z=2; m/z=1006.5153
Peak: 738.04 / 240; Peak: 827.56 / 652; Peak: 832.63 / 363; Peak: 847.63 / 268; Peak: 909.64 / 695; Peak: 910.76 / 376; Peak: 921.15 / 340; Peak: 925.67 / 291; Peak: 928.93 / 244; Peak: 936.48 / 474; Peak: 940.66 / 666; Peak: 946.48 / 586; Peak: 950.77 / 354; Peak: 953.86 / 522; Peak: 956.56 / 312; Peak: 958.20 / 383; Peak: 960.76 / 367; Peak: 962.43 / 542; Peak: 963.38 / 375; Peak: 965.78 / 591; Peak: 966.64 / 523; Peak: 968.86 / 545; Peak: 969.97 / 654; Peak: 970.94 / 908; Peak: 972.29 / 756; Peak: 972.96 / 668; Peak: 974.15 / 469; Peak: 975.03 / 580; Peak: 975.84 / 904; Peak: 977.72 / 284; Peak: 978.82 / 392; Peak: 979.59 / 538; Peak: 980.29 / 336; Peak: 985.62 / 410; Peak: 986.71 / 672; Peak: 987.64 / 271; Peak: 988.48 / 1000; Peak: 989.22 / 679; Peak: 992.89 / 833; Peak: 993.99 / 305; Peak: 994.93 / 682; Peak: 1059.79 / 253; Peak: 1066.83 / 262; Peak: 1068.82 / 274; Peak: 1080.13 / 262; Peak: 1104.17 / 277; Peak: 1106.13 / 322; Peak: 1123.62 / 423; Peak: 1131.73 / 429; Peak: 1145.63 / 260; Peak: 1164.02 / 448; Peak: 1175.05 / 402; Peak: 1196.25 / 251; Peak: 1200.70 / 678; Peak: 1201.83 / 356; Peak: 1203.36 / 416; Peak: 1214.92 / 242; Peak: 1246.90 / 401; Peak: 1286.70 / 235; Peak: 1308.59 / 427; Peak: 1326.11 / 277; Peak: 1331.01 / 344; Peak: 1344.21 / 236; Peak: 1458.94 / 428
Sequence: IQAQIQEAALEEDDTPLK - probable, 90%
Chemical formula: C86H142N22O33; Theoretical neutral mass: 2011.0110 Da; Error: +2.5 ppm; Share of listed intensity explained: 4%; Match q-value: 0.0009; Observed mass: 2011.016 Da; Residues whose order the peaks leave open: I1-I5, Q6-L10, E11-K18
Fragment ions:
- y8, 946.48
- b10, 1066.83
- y13, 1458.94

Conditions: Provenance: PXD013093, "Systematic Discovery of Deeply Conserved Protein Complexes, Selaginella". The sample comes from Selaginella moellendorffii. Recorded for this sample: run type: fraction series; material: green tissue; extract: native protein extract, size exclusion chromatography; fraction: SEC fraction 12. The proteins were cleaved with trypsin. The instrument used was Orbitrap Fusion Lumos. Fragment masses are of low resolution, good to about 0.5 m/z.